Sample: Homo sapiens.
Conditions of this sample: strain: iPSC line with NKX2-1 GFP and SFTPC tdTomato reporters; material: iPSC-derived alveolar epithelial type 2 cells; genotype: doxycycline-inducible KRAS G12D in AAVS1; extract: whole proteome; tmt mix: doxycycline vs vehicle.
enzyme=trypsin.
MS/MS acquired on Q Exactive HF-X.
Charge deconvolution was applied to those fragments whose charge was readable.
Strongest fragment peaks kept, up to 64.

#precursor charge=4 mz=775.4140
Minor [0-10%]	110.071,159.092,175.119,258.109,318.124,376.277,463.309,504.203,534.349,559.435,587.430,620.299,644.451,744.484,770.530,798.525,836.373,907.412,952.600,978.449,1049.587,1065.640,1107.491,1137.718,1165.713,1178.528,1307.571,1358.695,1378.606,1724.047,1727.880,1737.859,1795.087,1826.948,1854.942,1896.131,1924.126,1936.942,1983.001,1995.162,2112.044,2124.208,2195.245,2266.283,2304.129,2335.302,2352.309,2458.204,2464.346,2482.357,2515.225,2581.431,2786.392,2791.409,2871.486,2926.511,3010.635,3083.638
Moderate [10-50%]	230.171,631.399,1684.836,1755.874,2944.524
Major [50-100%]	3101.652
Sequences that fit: {"[+229.1629]-GRPAPGFHHGDGPGNAVQEIMIPASK[+229.1629]": "fairly high"}
Precursor error: -0.5 ppm
Backbone bonds with an ion: 7 of 25
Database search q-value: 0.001
Protein: Far upstream element-binding protein 1 (FUBP1, Q96AE4)
Position in protein: 171-196
Species: Homo sapiens
Annotation: 376.277 -> y1 +K[+229.1629], 463.309 -> y2 +S, 534.349 -> y3 +A, 631.399 -> y4 +P, 744.484 -> y5 +I, 1049.587 -> b8, 1358.695 -> b11 +HGD, 1737.859 -> b16-NH3, 110.071 -> immonium H, 230.171 -> cleaved tag